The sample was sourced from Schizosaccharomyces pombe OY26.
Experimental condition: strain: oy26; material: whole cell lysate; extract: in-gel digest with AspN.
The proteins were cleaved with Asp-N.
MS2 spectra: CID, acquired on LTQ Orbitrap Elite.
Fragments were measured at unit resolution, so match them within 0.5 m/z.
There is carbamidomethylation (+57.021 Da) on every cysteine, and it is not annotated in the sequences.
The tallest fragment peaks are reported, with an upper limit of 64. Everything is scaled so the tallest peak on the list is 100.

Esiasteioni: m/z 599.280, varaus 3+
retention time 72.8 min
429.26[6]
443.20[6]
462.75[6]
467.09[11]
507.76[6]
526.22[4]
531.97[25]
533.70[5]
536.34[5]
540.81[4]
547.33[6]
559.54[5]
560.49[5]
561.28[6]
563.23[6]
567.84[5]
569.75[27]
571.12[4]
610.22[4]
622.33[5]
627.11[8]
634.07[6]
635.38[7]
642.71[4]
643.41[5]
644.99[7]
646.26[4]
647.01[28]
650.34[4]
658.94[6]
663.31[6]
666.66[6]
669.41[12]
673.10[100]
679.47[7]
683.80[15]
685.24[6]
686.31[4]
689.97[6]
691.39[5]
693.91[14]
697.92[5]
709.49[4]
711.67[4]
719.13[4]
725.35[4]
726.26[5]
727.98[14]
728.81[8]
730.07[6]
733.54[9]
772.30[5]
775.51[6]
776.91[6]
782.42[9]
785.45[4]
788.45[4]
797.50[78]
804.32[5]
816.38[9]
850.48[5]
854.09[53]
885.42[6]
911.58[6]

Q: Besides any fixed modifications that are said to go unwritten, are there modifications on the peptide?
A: Negative.

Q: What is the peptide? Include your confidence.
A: DQERNEIEGFCSKLA
Assignment confidence: 99%

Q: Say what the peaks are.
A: 531.97 (b13+++), 569.75 (b14+++), 643.41 (b5), 725.35 (y6), 733.54 (b12++), 772.30 (b6), 782.42 (y7), 797.50 (b13++), 854.09 (b14++), 885.42 (b7)

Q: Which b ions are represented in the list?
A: b5, b6, b7, b12, b13 and b14.

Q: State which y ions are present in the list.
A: y6 and y7.